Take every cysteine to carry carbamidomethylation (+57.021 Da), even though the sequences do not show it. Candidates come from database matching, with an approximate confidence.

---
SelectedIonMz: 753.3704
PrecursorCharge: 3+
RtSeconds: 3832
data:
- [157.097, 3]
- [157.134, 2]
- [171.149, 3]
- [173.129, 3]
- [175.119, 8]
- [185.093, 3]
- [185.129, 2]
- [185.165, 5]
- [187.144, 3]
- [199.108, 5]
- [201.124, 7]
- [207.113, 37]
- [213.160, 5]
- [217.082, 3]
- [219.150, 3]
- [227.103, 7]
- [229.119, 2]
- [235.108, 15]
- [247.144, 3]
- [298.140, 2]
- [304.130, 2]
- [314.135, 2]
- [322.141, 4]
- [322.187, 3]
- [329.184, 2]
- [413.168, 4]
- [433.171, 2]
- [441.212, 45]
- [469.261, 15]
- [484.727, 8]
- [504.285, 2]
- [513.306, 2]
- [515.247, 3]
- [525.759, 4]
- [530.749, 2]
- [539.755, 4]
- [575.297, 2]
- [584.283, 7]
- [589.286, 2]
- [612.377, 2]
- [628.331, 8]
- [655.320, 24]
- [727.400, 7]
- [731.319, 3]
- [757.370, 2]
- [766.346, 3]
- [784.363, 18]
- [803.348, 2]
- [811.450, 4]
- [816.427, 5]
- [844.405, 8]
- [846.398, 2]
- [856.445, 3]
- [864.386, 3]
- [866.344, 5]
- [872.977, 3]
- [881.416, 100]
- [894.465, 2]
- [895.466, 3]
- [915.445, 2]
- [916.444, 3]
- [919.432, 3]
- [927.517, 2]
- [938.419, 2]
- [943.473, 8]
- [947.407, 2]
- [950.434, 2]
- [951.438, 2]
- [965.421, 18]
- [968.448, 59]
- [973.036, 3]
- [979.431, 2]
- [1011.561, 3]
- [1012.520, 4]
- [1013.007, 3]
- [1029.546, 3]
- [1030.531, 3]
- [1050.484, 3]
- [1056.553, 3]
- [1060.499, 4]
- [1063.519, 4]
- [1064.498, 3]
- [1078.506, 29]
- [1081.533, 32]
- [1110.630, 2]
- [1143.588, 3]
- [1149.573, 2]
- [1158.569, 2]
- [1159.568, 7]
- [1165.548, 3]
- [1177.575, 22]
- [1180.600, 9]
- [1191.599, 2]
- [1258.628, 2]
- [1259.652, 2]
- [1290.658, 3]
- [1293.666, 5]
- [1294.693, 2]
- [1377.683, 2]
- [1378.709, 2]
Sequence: SFSEDGKDVLVLSPEADFFR (prob. 0.99)
PTMs: none
Formula: C102H152N24O34
Error: -0.4 ppm
Cleavages seen: 13 of 19
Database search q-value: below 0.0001
Protein: Protein HflC (hflC, A0A6L9JP40)
Precursor neutral mass: 2257.089 Da
Fragment assignments:
internal SP-CO: 157.10
internal LS-CO: 173.13
y1: 175.12
internal SP: 185.09
internal VL-CO: 185.17
internal PE-CO: 199.11
internal LS: 201.12
a2: 207.11
internal VL: 213.16
internal SE: 217.08
internal PE: 227.10
b2: 235.11
internal PEA: 298.14
b3-H2O: 304.13
internal SPE: 314.14
b3: 322.14
y2: 322.19
internal PEAD: 413.17
b4-H2O: 433.17
y7^2: 441.21
y3: 469.26
y8^2: 484.73
b10-H2O^2: 530.75
b10^2: 539.76
y4: 584.28
b11^2: 589.29
y5: 655.32
y6-H2O: 766.35
y6: 784.36
y7-NH3: 864.39
y7: 881.42
y16-H2O^2: 895.47
b9-H2O: 947.41
y8-H2O: 950.43
y8-H2O 13C: 951.44
b9: 965.42
y8: 968.45
b10-H2O: 1060.50
y9-H2O: 1063.52
y9-NH3: 1064.50
b10: 1078.51
y9: 1081.53
a11: 1149.57
b11-H2O: 1159.57
b11: 1177.58
y10: 1180.60
b12: 1290.66
b13: 1377.68
b13 13C: 1378.71
Probably co-isolated: IAQSLIAQGHQVTVFTGALFR (3+, m/z 753.09): b2 185.13, b5 513.31, y7 811.45, y9 1011.56, y10 1110.63

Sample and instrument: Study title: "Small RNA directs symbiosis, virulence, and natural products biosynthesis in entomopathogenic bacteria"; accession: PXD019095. Species: Photorhabdus laumondii. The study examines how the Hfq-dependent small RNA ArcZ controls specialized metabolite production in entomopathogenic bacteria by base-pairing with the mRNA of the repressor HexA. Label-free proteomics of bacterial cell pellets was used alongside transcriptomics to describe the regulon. Proteins were proteolysed with trypsin. MS/MS acquired on Q Exactive.